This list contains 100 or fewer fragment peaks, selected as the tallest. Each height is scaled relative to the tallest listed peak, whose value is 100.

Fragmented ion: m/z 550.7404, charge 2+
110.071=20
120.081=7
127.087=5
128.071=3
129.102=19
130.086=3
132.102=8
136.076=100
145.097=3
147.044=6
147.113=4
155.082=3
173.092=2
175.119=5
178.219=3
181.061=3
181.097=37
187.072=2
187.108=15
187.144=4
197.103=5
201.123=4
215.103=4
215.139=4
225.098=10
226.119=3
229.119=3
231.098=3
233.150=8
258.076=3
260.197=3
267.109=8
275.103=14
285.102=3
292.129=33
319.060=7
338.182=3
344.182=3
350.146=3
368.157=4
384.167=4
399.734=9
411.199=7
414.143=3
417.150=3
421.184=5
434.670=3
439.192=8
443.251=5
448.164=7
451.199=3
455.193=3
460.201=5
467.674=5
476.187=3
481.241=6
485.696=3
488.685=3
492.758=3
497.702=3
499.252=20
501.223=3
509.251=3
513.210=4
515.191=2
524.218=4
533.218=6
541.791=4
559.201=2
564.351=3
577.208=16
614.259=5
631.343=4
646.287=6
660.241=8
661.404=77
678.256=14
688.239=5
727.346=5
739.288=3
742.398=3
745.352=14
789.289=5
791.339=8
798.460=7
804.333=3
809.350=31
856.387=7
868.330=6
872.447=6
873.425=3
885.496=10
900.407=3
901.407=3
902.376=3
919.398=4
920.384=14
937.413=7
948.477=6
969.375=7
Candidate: YQYM[+15.9949]HETI
Confidence in the match: confident, 99%
Calculated monoisotopic mass: 1099.4644 Da; Error: +1.6 ppm; Cleavages seen: 7 of 7; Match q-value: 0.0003; From protein: Protein lin-7 homolog A (LIN7A, O14910); Position in protein: 69-76; Species: Homo sapiens
Fragment ions: H immonium (110.071) | y1 (132.102) | Y immonium (136.076) | y2-H2O (215.139) | y2 (233.150) | b2-NH3 (275.103) | b2 (292.129) | y3-H2O (344.182) | int HET-H2O (350.146) | int HET (368.157) | int M[+15.9949]HE (414.143) | b6 2+ (434.670) | int YM[+15.9949]H (448.164) | b3 (455.193) | y7-H2O 2+ (460.201) | b7-H2O 2+ (476.187) | y4-H2O (481.241) | y4 (499.252) | int M[+15.9949]HET (515.191) | int YM[+15.9949]HE (577.208) | y5 (646.287) | b5 (739.288) | y6-CH4SO (745.352) | y6-H2O (791.339) | b6-CH4SO (804.333) | y6 (809.350) | b6 (868.330) | y7-H2O (919.398) | y7-NH3 (920.384) | y7 (937.413) | b7 (969.375)
Apparently also in the isolation window: DVSHPIIYR, charge 2, m/z 550.30; its peaks: y1 (175.119) | b2 (215.103) | y2 (338.182) | b4 (439.192) | y4 (564.351) | y5 (661.404) | y6 (798.460) | y7 (885.496)

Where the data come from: Biological source: Homo sapiens. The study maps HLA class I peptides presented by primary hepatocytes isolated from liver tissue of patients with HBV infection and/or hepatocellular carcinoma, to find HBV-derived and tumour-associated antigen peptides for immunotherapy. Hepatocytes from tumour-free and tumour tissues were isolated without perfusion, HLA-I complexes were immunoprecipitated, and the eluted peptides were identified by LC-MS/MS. The peptides under study were measured in the absence of a protease digestion step. Setup: Orbitrap Fusion Lumos, HCD.